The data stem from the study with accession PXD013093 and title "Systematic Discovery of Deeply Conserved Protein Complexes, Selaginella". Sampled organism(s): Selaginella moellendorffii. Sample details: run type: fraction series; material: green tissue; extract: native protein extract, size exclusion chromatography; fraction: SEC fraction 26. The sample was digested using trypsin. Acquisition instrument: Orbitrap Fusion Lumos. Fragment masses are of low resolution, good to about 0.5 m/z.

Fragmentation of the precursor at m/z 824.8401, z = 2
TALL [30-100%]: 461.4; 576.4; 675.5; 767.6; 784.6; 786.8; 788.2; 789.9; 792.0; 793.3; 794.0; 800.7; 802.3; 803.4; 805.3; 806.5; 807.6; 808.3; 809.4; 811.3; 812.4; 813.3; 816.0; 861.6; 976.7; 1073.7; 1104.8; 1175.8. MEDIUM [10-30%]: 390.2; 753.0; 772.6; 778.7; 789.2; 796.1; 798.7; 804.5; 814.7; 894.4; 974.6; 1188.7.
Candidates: {"DGGDEAQDGEVDASQR": "99%"}
Cleavages seen: 9 of 15 | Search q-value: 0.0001 | Protein: Uncharacterized protein (SELMODRAFT_161424, D8T684) | Organism: Selaginella moellendorffii
Peak identities: 390.2 y3, 461.4 y4, 576.4 y5, 675.5 y6, 767.6 y15^2+, 816.0 p-H2O^2+, 861.6 y8, 974.6 b10, 976.7 y9, 1073.7 b11, 1104.8 y10, 1175.8 y11, 1188.7 b12